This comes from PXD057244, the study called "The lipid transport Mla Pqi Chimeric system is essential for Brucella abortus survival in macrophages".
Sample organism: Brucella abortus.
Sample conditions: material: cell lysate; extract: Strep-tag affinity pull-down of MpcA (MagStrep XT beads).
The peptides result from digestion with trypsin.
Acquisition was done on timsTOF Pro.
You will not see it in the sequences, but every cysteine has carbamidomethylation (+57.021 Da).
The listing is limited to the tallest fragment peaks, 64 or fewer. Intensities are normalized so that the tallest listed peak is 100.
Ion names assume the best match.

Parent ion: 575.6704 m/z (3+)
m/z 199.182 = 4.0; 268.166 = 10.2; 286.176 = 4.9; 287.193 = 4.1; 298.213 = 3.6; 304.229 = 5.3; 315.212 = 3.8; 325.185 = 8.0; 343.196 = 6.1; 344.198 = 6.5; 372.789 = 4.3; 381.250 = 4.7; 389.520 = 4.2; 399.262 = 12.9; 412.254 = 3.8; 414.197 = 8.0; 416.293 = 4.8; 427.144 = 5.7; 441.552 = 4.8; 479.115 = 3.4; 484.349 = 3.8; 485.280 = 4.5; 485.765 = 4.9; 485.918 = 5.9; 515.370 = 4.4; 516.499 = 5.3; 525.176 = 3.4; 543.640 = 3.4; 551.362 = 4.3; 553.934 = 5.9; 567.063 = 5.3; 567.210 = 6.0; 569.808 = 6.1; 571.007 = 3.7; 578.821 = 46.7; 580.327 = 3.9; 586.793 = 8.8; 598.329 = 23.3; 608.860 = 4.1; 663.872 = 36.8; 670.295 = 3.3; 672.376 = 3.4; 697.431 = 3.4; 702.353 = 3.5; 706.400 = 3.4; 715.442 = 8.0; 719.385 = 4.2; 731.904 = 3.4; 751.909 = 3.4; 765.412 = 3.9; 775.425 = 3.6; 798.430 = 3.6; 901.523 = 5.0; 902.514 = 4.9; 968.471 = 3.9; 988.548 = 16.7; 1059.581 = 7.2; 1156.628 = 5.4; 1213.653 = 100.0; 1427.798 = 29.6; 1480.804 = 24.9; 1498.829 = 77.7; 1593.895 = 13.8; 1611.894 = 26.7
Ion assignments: y12 = 1213.653, y15 = 1498.829, y11(2+) = 578.821, y13(2+) = 663.872, y14 = 1427.798, y16 = 1611.894, y15-18 = 1480.804, y12-18(2+) = 598.329, y9 = 988.548, y16-18 = 1593.895, b4 = 399.262, internal LGP = 268.166, y6 = 715.442, y10 = 1059.581, internal ATLG = 343.196, y11-18(2+) = 569.808, y11 = 1156.628, y8 = 901.523, internal LAT = 286.176, y9-18(2+) = 485.765, y3 = 416.293, b4-18 = 381.250, y4 = 515.370, b6-18 = 551.362, a2 = 199.182, b3 = 298.213, y6-18 = 697.431
Best candidate: ILATLGPASGEEAVIRK
Match probability: 0.99
Modifications: none; Formula: C76H133N21O24; Theoretical neutral mass: 1723.9832 Da; Mass error: +3.6 ppm; Explained intensity: 74%; Backbone bonds with an ion: 12 of 16; From protein: Pyruvate kinase (pyk, Q57BD3); Protein positions: 9-25; Protein's organism: Brucella abortus; Precursor neutral mass: 1723.989 Da; Stretches of unproven order: G10-E11, E12-A13, I15-K17